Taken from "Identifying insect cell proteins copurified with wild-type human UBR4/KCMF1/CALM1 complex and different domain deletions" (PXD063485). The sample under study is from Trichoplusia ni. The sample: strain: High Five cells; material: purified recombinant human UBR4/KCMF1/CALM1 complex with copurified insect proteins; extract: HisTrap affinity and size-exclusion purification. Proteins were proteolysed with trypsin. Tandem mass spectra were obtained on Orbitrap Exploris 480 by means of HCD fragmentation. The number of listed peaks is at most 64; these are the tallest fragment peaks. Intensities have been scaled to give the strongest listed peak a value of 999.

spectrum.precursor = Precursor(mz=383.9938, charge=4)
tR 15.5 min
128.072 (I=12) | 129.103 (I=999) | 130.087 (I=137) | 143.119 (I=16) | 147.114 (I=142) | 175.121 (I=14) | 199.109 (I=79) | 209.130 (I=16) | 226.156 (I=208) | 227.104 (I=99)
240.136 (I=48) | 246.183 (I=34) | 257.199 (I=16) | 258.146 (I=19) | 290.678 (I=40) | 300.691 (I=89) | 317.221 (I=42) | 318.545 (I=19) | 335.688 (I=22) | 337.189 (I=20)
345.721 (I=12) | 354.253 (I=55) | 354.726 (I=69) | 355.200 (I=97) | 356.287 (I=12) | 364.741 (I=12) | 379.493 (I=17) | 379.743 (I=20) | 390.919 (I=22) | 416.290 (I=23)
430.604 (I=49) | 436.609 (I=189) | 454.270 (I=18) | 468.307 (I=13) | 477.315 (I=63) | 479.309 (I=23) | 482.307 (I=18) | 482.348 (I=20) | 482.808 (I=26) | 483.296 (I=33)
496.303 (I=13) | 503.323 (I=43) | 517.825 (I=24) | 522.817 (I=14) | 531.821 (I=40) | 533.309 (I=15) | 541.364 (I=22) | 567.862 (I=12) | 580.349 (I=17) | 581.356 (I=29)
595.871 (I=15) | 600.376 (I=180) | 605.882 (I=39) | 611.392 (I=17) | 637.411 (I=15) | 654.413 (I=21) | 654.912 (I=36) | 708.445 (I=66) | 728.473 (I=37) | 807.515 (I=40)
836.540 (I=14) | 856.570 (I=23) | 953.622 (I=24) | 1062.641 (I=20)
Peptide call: PKPEKPKKPSVAVK
Confidence: 0.99
Error: +0.7 ppm
Explained intensity: 85%
Backbone bonds with an ion: 13 of 13
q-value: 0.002
Organism: Trichoplusia ni
Precursor neutral mass: 1531.946 Da
Specificity: one end was not made by the enzyme
Order not fixed by the main ion series: none
Interpreted peaks: y1 at 147.114, y2 at 246.183, y3 at 317.221, y4 at 416.290, y5 at 503.323, y6 at 600.376, y6^2+ at 300.691, y7 at 728.473, y7^2+ at 364.741, y8 at 856.570, y9 at 953.622, y9^2+ at 477.315, y9^3+ at 318.545, y10^2+ at 541.364, y11^2+ at 605.882, y12^2+ at 654.413, y12^3+ at 436.609, y13^3+ at 479.309, b2 at 226.156, b5 at 580.349, b5^2+ at 290.678, y1-H2O at 129.103, y1-NH3 at 130.087, y9-H2O^2+ at 468.307, b2-NH3 at 209.130, parent-H2O^4+ at 379.493, parent-NH3^4+ at 379.743, internal PE-CO at 199.109, internal PE at 227.104, internal EK-H2O at 240.136, internal KK at 257.199, internal EK at 258.146, internal KPE-H2O at 337.189, internal KPK at 354.253, internal KPE at 355.200, internal PSVAV at 454.270, internal KPKK at 482.348, internal KPEK at 483.296, internal PKKPSV at 637.411, internal PEKPKK at 708.445